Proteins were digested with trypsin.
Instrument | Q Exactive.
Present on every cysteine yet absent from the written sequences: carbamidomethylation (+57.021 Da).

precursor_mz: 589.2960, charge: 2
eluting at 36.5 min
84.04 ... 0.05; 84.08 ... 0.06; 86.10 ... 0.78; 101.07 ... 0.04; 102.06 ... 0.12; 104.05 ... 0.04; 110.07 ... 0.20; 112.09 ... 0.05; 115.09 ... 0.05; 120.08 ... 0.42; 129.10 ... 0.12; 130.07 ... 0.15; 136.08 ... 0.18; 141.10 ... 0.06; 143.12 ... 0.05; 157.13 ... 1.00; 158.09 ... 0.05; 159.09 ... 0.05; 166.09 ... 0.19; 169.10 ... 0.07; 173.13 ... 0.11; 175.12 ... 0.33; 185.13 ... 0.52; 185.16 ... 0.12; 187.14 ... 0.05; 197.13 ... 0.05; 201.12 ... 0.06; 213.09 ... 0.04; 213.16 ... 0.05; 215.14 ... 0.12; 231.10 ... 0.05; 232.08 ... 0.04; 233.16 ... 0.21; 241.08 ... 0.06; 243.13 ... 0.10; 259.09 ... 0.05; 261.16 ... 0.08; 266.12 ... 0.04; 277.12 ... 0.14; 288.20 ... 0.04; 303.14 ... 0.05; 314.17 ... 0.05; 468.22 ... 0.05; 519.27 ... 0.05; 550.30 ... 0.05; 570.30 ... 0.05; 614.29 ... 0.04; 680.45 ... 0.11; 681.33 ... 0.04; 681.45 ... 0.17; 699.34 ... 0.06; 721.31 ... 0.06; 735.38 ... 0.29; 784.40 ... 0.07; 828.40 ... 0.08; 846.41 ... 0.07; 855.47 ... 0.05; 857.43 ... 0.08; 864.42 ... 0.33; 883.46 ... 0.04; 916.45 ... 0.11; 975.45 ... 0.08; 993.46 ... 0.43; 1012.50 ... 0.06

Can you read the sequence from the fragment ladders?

Neutral mass 1176.577 Da (precursor m/z 589.2960, 2+).

Stepping through the y ions from the C-terminus, beginning from water plus a proton (19.018):
y1 166.09: +147.07 = F
y ion 550.30: +384.21 = a gap of unknown composition
y ion 735.38: +185.08 = possibly A + N, or G + Q (order not shown)
y ion 864.42: +129.04 = E
y ion 993.46: +129.04 = E
MH+ exceeds the last y ion by 184.12, corresponding to possibly A + L/I (order not shown)

The b series goes from the N-terminus, and its starting value is a proton (1.007):
b2 185.13: +184.12 = possibly A + L/I (order not shown)
b3 314.17: +129.04 = E
b ion 784.40: +470.23 = a gap of unknown composition
b ion 883.46: +99.06 = V
b ion 1012.50: +129.04 = E
Step from the last b ion to MH+ less water: 147.07 = F

Joining the ladders at b 784.40 and y 550.30: 156.11 = R

These singly charged ions give only part of the sequence: [184.12 Da]EE[185.08 Da]RVEF.

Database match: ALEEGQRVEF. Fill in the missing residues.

184.12: AL, 184.121 by calculation
185.08: GQ, 185.080 by calculation
The whole peptide comes to 1176.578 Da, against 1176.577 measured.

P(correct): 0.99
Peak identities: {"imm(E-H2O)": 84.04, "imm(L/I)": 86.10, "imm(Q)": 101.07, "imm(E)": 102.06, "imm(R-NH3)": 112.09, "imm(F)": 120.08, "a2": 157.13, "y1": 166.09, "b2": 185.13, "internal LE-CO": 215.14, "internal EE-CO": 231.10, "internal EE-H2O": 241.08, "internal LE": 243.13, "internal EE": 259.09, "y2-H2O": 277.12, "b3": 314.17, "y4": 550.30, "y6": 735.38, "b7": 784.40, "y7-H2O": 846.41, "a8": 855.47, "y7": 864.42, "b8": 883.46, "y8-H2O": 975.45, "y8": 993.46, "b9": 1012.50}